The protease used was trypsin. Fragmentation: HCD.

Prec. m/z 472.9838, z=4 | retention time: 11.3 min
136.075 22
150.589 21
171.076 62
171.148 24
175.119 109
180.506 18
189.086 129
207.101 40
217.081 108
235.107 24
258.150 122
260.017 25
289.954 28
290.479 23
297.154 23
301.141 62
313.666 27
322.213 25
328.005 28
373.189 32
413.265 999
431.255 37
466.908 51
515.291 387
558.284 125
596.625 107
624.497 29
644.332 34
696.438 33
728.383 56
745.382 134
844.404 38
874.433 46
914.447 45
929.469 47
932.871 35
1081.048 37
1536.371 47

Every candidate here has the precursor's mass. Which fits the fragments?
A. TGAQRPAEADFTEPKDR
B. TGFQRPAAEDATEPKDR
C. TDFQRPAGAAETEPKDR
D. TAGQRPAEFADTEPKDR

Choice C, TDFQRPAGAAETEPKDR.

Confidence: high, 99%
Marked peaks: y1 at 175.119 | y4 at 515.291 | y4++ at 258.150 | y5 at 644.332 | y6 at 745.382 | y7 at 874.433 | y15+++ at 558.284 | y16+++ at 596.625 | b2 at 217.081 | y5-H2O++ at 313.666 | a2 at 189.086 | int PAGA at 297.154